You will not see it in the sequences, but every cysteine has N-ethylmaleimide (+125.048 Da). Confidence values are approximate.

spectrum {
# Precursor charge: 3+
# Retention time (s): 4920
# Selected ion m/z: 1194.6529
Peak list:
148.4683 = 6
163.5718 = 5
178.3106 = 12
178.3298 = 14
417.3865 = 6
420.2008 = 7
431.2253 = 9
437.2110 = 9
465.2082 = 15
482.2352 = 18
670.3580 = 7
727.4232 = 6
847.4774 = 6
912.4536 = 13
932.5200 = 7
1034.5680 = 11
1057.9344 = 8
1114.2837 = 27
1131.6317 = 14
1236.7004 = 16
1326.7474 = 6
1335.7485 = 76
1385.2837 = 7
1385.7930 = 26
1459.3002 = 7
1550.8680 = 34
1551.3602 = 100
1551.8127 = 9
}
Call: GNAPAAPSFVPTPIPSTLPPRPAAAPPAGGPPIDIAAK (0.60)
Precursor neutral mass: 3580.937 Da
Peak identities: 932.5200 [y20++]; 1131.6317 [y24++]; 1236.7004 [y26++]; 1335.7485 [y28++]; 1385.2837 [y29++]; 1550.8680 [y32++]; 482.2352 [b6]; 912.4536 [b10]; 1326.7474 [y28-H2O++]; 465.2082 [b6-NH3]; 431.2253 [int PSFV]; 1551.3602 [y32++ isotope]

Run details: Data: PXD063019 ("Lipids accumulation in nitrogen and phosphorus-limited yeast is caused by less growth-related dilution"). Organisms in this study: Yarrowia lipolytica and Rhodotorula toruloides. Sample conditions: strain: IFO0880; material: cells; method: label-free data-dependent acquisition, Orbitrap Fusion Lumos. The proteins were cleaved with trypsin. Fragmentation: HCD.